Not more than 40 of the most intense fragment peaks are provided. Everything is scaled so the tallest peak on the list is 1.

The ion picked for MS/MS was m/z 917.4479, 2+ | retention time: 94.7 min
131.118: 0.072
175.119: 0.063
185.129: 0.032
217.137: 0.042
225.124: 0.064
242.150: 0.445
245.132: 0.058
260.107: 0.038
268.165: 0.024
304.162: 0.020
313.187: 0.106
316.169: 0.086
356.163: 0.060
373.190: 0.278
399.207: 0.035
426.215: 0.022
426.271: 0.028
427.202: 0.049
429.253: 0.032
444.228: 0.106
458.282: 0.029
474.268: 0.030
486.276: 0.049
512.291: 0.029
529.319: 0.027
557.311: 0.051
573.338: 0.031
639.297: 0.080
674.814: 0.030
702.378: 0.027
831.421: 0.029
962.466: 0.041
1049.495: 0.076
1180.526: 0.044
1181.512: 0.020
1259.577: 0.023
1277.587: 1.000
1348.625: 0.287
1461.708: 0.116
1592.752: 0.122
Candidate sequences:
1. LQMLAPMSMEEVVAER [almost certain, 99%]
PTMs: none; Molecular formula: C77H132N20O25S3; Share of listed intensity explained: 89%; Bonds covered: 13 of 15; Measured neutral mass: 1832.881 Da
Annotated peaks:
mz,ion
175.12,y1
304.16,y2
474.27,y4
573.34,y5
702.38,y6
831.42,y7
962.47,y8
1049.50,y9
1180.53,y10
1277.59,y11
639.30,y11++
1348.63,y12
674.81,y12++
1461.71,y13
1592.75,y14
242.15,b2
373.19,b3
486.28,b4
557.31,b5
1259.58,y11-H2O
225.12,b2-NH3
356.16,b3-NH3
458.28,a4
529.32,a5
185.13,internal-LA
217.14,internal-ML-CO
245.13,internal-ML
260.11,internal-QM
316.17,internal-MLA
444.23,internal-QMLA

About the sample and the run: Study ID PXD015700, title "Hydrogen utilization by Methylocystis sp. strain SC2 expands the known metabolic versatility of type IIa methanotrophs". The sample comes from Methylocystis hydrogenophila. Cell pellets lysed by sonication in 2% sodium deoxycholate with TCEP at 95 °C, alkylated with iodoacetamide, digested with LysC and trypsin, SDC removed with TFA, C18 desalted; label-free LC-MS/MS on Q Exactive. Digestion enzyme: trypsin. For these measurements the instrument was Q Exactive.